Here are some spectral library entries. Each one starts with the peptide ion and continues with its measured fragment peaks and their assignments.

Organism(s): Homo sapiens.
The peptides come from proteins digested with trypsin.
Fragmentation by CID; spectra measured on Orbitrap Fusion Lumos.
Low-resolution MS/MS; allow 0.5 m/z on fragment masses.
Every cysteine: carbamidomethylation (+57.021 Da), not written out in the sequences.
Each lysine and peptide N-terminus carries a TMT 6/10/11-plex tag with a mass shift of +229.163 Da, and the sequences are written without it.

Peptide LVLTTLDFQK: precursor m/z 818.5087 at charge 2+
```
230.2 : 52
315.3 : 116 "a1"
342.4 : 18
343.3 : 358 "b1"
376.4 : 167 "y1"
414.3 : 70 "a2"
441.4 : 30
442.4 : 442 "b2"
473.4 : 19
487.3 : 26 "y2-NH3"
504.4 : 114 "y2"
527.4 : 38 "a3"
544.4 : 37
555.5 : 380 "b3"
571.5 : 25
579.9 : 34
612.5 : 48
628.4 : 25
634.5 : 20 "y3-NH3"
637.4 : 22
638.6 : 50
650.4 : 32
651.5 : 999 "y3"
652.5 : 35 "y3 isotope"
656.5 : 267 "b4"
668.4 : 46
694.0 : 50
695.5 : 24
704.6 : 19
705.6 : 23
713.5 : 36
725.5 : 64
729.6 : 20
731.5 : 29
733.6 : 22
737.6 : 32
739.6 : 137 "b5-H2O"
740.8 : 27 "b5-H2O isotope"
741.4 : 21
749.5 : 25 "y4-NH3"
756.8 : 20
757.6 : 181 "b5"
758.4 : 20 "b5 isotope"
761.1 : 30
766.5 : 327 "y4"
786.5 : 30
787.6 : 57
791.8 : 23
796.5 : 188
797.5 : 99
800.5 : 102
801.6 : 26
806.9 : 37
807.6 : 27
809.7 : 274 "prec-H2O^2"
852.6 : 115 "b6-H2O"
862.5 : 29 "y5-NH3"
870.6 : 115 "b6"
879.6 : 213 "y5"
932.7 : 20
941.8 : 28
946.7 : 48
955.5 : 33
967.7 : 22 "b7-H2O"
980.6 : 341 "y6"
981.7 : 41 "y6 isotope"
984.9 : 26
985.7 : 893 "b7"
986.8 : 44 "b7 isotope"
990.8 : 21
1019.4 : 18
1039.4 : 22
1045.6 : 40
1063.6 : 36 "y7-H2O"
1064.6 : 18
1081.0 : 31
1081.7 : 599 "y7"
1082.7 : 43 "y7 isotope"
1104.8 : 20 "a8"
1132.8 : 113 "b8"
1148.0 : 19
1148.9 : 25
1149.9 : 57
1158.8 : 37
1176.7 : 33 "y8-H2O"
1194.8 : 668 "y8"
1195.9 : 36 "y8 isotope"
1260.8 : 130 "b9"
1275.8 : 21 "y9-H2O"
1278.8 : 42
1293.8 : 522 "y9"
1294.8 : 28 "y9 isotope"
1407.0 : 127
1460.9 : 29
1463.9 : 22
1477.9 : 183
1478.9 : 223
1479.9 : 78
1480.9 : 174
1481.9 : 152
```
Estimated probability: 0.99

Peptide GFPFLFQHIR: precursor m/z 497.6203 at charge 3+
```
165.1 : 11
175.1 : 64 "y1"
213.2 : 36 "y3^2"
233.2 : 17
252.2 : 24
259.1 : 13
261.1 : 13
266.2 : 169 "b3^2"
268.4 : 69
276.2 : 58
277.2 : 22
288.2 : 129 "y2"
325.7 : 19
333.3 : 64
339.7 : 43
342.1 : 11
350.7 : 319 "y5^2"
376.3 : 14
389.4 : 11
396.3 : 79 "b5^2"
398.7 : 26
406.3 : 15
407.3 : 190 "y6^2"
408.0 : 24
413.2 : 17
425.3 : 473 "y3"
426.3 : 23 "y3 isotope"
433.6 : 25
434.3 : 442 "b2"
435.2 : 38 "b2 isotope"
462.3 : 19
469.8 : 41 "b6^2"
473.3 : 11
479.9 : 22
488.8 : 20
491.8 : 41
529.4 : 25 "y8^2"
531.4 : 15
535.4 : 33 "y4-H2O"
536.4 : 52 "y4-NH3"
553.4 : 588 "y4"
554.4 : 38 "y4 isotope"
580.5 : 20
588.4 : 47
593.5 : 16
602.5 : 224 "b8^2"
644.8 : 18
650.5 : 25
659.0 : 160 "b9^2"
665.4 : 17
667.1 : 17
668.1 : 15
677.8 : 41
678.5 : 999 "b4"
679.4 : 90 "b4 isotope"
683.4 : 59 "y5-NH3"
700.5 : 864 "y5"
701.4 : 93 "y5 isotope"
746.1 : 12
763.5 : 25
790.7 : 23
791.6 : 641 "b5"
792.5 : 52 "b5 isotope"
796.5 : 20 "y6-NH3"
813.5 : 211 "y6"
814.5 : 31 "y6 isotope"
866.5 : 59
938.6 : 77 "b6"
960.6 : 22 "y7"
1066.7 : 64 "b7"
1067.6 : 10 "b7 isotope"
```
Estimated probability: 0.99

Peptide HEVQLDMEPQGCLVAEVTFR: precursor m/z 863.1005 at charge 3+
```
322.1 : 26 "y2"
362.2 : 45
423.2 : 91 "y3"
476.3 : 192 "b6^2"
522.3 : 97 "y4"
527.9 : 30
530.5 : 24
541.8 : 90 "b7^2"
565.4 : 42
592.3 : 33
595.3 : 67 "b3"
606.4 : 385 "b8^2"
607.1 : 34
651.4 : 107 "y5"
654.7 : 31
658.6 : 24
680.4 : 56
687.4 : 23
688.9 : 999 "y12^2"
704.7 : 49
706.3 : 23
707.4 : 26
711.9 : 23
713.0 : 26
717.7 : 22
718.9 : 75 "b10^2"
721.2 : 25
722.4 : 251 "y6"
723.4 : 71
733.1 : 26
747.4 : 52 "b11^2"
748.1 : 30
753.5 : 49 "y13^2"
755.5 : 28
771.2 : 32
775.6 : 23
781.7 : 66
784.5 : 26
800.9 : 35
811.8 : 26
818.9 : 79
820.4 : 31
821.5 : 167 "y7"
824.0 : 39
825.4 : 40
826.7 : 46
827.4 : 120 "b12^2"
828.3 : 98
830.3 : 36
831.3 : 83
835.8 : 52
836.5 : 97 "b5"
838.9 : 142
841.8 : 194
842.6 : 23
845.2 : 157
846.1 : 33
846.8 : 49
848.2 : 111
850.3 : 39
851.3 : 63
854.2 : 47
884.0 : 105 "b13^2"
895.7 : 27
909.0 : 72
919.6 : 35
923.2 : 57
924.1 : 72
933.5 : 311
934.6 : 110 "y8"
951.6 : 82 "b6"
969.1 : 210 "b15^2"
1014.1 : 29
1019.2 : 24
1022.2 : 34
1025.8 : 31
1029.3 : 26
1033.6 : 254 "b16^2"
1082.9 : 302 "b17^2"
1083.6 : 48
1084.8 : 37
1086.4 : 30
1094.6 : 49 "y9"
1124.7 : 30
1129.5 : 23
1133.6 : 92 "b18^2 or y10-H2O"
1151.7 : 124 "y10"
1171.9 : 31
1172.6 : 26
1195.6 : 22
1198.0 : 42
1207.2 : 26 "b19^2"
1210.6 : 24
1211.6 : 614 "b8"
1212.6 : 86 "b8 isotope"
1215.0 : 39
1376.7 : 388 "y12"
1377.7 : 46 "y12 isotope"
1441.6 : 23
1505.8 : 30 "y13"
```
Estimated probability: 0.99

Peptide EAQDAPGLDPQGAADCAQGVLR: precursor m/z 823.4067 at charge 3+
```
288.2 : 74 "y2"
354.1 : 21
383.2 : 93
384.1 : 30
387.2 : 17
425.2 : 23
440.9 : 14
444.3 : 139 "y4"
445.3 : 27 "y4 isotope"
469.2 : 27
506.5 : 30
540.3 : 37 "b3-H2O"
554.6 : 15
559.5 : 42 "y11^2"
564.1 : 15
572.4 : 90 "y5"
573.4 : 36 "y5 isotope"
608.3 : 19
612.4 : 16
643.5 : 48 "y6"
644.4 : 27
655.5 : 28 "b4-H2O"
663.2 : 75
664.0 : 18
665.4 : 18
667.6 : 30
672.2 : 999 "y13^2"
673.4 : 64
674.4 : 21
676.7 : 23
696.1 : 15
705.1 : 244 "b12^2"
705.9 : 15
729.7 : 179 "y14^2"
731.4 : 24 "b13-H2O^2"
736.4 : 48
737.5 : 29
740.7 : 206 "b13^2"
744.5 : 605 "b5"
745.5 : 259 "b5 isotope"
776.3 : 108 "b14^2"
803.5 : 73 "y7"
804.5 : 28 "y7 isotope"
807.5 : 32
808.7 : 31
812.0 : 22
854.6 : 32
862.9 : 68 "y17^2"
863.6 : 305
898.6 : 53
899.4 : 75
900.4 : 31
903.9 : 32
913.9 : 16
918.5 : 186 "y8"
919.5 : 126 "y8 isotope"
922.5 : 20
949.3 : 29
989.5 : 206 "y9"
990.6 : 168
993.6 : 15
1011.6 : 245 "b8"
1012.6 : 170 "b8 isotope"
1013.5 : 34
1014.4 : 32
1015.4 : 19
1041.9 : 149 "b19^2"
1055.6 : 16
1056.4 : 17
1060.6 : 36 "y10"
1061.6 : 30 "y10 isotope"
1077.4 : 26
1082.4 : 22
1083.6 : 14
1091.5 : 360 "b20^2"
1108.5 : 19
1109.6 : 14
1117.6 : 73 "y11"
1118.6 : 81
1126.6 : 516 "b9"
1127.6 : 401 "b9 isotope"
1128.5 : 21
1139.1 : 16
1148.1 : 144
1169.6 : 15
1170.6 : 25
1281.6 : 31
1282.6 : 33
1342.7 : 90 "y13"
1343.7 : 105
1351.7 : 18 "b11"
1352.7 : 37
1409.7 : 15
1438.7 : 31
1457.7 : 29 "y14"
1458.8 : 34
1479.7 : 24 "b13"
1480.9 : 26 "b13 isotope"
1550.8 : 22 "b14"
1551.9 : 25 "b14 isotope"
```
Estimated probability: 0.99

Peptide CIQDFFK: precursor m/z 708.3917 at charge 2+
```
230.1 : 83
299.2 : 13
362.2 : 75 "a1"
376.3 : 140 "y1"
377.2 : 13 "y1 isotope"
390.2 : 200 "b1"
412.3 : 22
448.3 : 26 "y5-H2O^2"
475.3 : 51 "a2"
477.7 : 15
503.3 : 107 "b2"
523.4 : 138 "y2"
551.3 : 12
577.2 : 12
579.4 : 42
603.3 : 14
606.6 : 18
629.7 : 53
630.7 : 19
631.4 : 154 "b3"
648.3 : 21
649.3 : 26
652.2 : 13
654.2 : 11
655.5 : 10
662.9 : 119
669.4 : 19
670.5 : 999 "y3"
671.5 : 27 "y3 isotope"
672.4 : 20
674.4 : 21
680.4 : 58
685.4 : 27
692.3 : 12
699.7 : 192 "prec-H2O^2"
745.4 : 15
746.5 : 965 "b4"
767.5 : 15
768.5 : 21 "y4-NH3"
785.5 : 160 "y4"
786.6 : 16 "y4 isotope"
865.5 : 12
877.6 : 15
893.5 : 144 "b5"
895.6 : 36 "y5-H2O"
896.5 : 53 "y5-NH3"
913.5 : 227 "y5"
914.5 : 10 "y5 isotope"
1012.6 : 23 "a6"
1026.6 : 248 "y6"
1040.6 : 126 "b6"
1058.6 : 50
1169.6 : 15
1186.7 : 124
1240.8 : 19
1241.7 : 10
1243.8 : 28
1257.7 : 268
1258.7 : 267
1259.7 : 113
1260.7 : 183
1261.7 : 200
```
Estimated probability: 0.99

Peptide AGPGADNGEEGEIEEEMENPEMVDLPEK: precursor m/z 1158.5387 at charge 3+
```
376.2 : 46 "y1"
457.1 : 55
572.3 : 141
573.3 : 35
601.3 : 40
602.4 : 999 "y3"
603.4 : 455 "y3 isotope"
604.4 : 67
643.9 : 85 "y9^2"
644.5 : 82
685.4 : 74
686.3 : 66
687.3 : 53
698.4 : 51
701.0 : 91 "y10^2"
702.0 : 47
715.5 : 252 "y4"
716.5 : 96 "y4 isotope"
762.2 : 41
763.4 : 48
766.2 : 31
794.3 : 43 "b7-H2O"
812.5 : 74
813.7 : 37
818.5 : 34
830.5 : 574 "y5"
831.5 : 382 "y5 isotope"
832.4 : 78
835.5 : 34
843.6 : 59
859.2 : 41
907.9 : 133 "b16^2"
929.6 : 197 "y6"
930.6 : 137 "y6 isotope"
931.6 : 49
941.6 : 33
966.0 : 32
998.5 : 55 "b9"
999.6 : 36 "b9 isotope"
1025.1 : 63
1037.8 : 51
1054.6 : 77
1060.5 : 101 "y7"
1061.6 : 83 "y7 isotope"
1086.3 : 34
1094.7 : 97 "b19^2"
1095.5 : 120
1127.5 : 95 "b10"
1128.7 : 75 "b10 isotope"
1137.8 : 38
1141.4 : 85
1190.5 : 38
1198.9 : 46
1200.1 : 129
1207.8 : 74
1208.5 : 131
1264.8 : 114
1265.9 : 54
1273.7 : 275
1274.7 : 34
1286.7 : 320 "y9"
1287.7 : 330
1288.7 : 146
1306.8 : 33
1309.7 : 31
1313.5 : 127 "b12 or b23-H2O^2"
1314.5 : 390
1315.6 : 74
1317.6 : 36
1322.9 : 343 "b23^2"
1323.6 : 698
1331.5 : 36 "y21^2"
1371.8 : 47
1380.9 : 158
1381.7 : 55
1391.2 : 35
1400.8 : 93 "y10"
1401.8 : 109
1402.8 : 66
1426.7 : 189 "b13"
1427.8 : 248 "b25-H2O^2"
1428.7 : 154
1437.0 : 256 "b25^2 or y23-H2O^2"
1437.6 : 526
1438.6 : 57
1446.6 : 31
1529.9 : 41 "y11"
1538.7 : 32 "b14-NH3"
1555.7 : 98 "b14"
1556.7 : 129
1557.7 : 65
1588.0 : 47
1684.8 : 74 "b15"
1685.7 : 111
1686.8 : 75
1813.7 : 41 "b16"
1814.9 : 77
1815.7 : 89
1945.8 : 47
1946.9 : 39
```
Estimated probability: 0.99